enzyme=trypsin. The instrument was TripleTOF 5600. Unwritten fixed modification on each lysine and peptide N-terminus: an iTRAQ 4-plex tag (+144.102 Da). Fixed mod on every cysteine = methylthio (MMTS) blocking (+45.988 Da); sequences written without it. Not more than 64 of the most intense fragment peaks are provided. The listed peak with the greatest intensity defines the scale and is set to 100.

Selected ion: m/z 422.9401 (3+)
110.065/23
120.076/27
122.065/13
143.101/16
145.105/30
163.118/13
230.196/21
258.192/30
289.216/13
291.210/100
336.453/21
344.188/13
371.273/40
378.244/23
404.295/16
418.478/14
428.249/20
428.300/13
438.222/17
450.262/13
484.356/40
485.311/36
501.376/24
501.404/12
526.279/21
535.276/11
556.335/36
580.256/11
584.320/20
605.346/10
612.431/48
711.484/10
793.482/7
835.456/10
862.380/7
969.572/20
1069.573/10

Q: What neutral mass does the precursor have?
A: The neutral mass is 1265.798 Da, from (m/z − 1.00728) × 3.

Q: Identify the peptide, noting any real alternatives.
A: LLLQVAGHK (confidence 98%)

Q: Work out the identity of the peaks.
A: {"a1": 230.196, "b1": 258.192, "y1": 291.210, "b2": 371.273, "b3": 484.356, "y4": 556.335, "b4": 612.431, "b5": 711.484}

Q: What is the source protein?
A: Phosphoenolpyruvate carboxylase 2 (PPC2, Q5GM68), residues 863 to 871; it is shared, with other genes numbering 2.

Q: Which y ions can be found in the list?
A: y1 and y4.